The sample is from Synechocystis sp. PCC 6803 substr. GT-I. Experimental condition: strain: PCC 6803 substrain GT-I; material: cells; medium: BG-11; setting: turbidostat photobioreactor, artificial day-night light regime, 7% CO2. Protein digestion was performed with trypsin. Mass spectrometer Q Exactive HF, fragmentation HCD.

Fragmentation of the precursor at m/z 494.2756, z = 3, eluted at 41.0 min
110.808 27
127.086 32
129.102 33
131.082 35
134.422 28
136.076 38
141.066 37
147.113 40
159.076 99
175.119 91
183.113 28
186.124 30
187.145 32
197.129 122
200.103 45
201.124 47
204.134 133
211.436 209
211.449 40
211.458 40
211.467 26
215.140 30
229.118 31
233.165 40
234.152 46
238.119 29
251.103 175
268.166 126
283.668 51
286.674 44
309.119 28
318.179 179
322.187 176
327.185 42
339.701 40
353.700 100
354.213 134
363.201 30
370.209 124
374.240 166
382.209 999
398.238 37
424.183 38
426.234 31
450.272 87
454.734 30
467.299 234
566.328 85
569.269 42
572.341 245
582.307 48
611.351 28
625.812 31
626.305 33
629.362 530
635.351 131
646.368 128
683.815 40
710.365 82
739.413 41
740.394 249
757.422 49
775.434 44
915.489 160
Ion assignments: 147.113 = y1, 204.134 = y2, 374.240 = y4, 572.341 = y6, 286.674 = y6²⁺, 629.362 = y7, 757.422 = y8, 915.489 = y10, 197.129 = b2, 268.166 = b3, 382.209 = b4, 566.328 = b6, 129.102 = y1-H2O, 186.124 = y2-H2O, 611.351 = y7-H2O, 739.413 = y8-H2O, 740.394 = y8-NH3, 370.209 = y8-H2O²⁺, 635.351 = b7-H2O, 354.213 = a4, 131.082 = AS-CO internal, 141.066 = AS-H2O internal, 159.076 = AS internal, 200.103 = AQ internal, 426.234 = PTGLG internal
Candidates:
  [Delta:H(2)C(2)]-LGANIASAQGPTGLGK, 0.90
Modifications: an acetaldehyde adduct on the N-terminus
Precursor mass error: +0.3 ppm
Matched intensity: 60%
Organism: Synechocystis sp.
Neutral mass: 1479.805 Da
Order taken from the database: L1-G2, I5-A6, S7-A8, P11-T12, G13-L14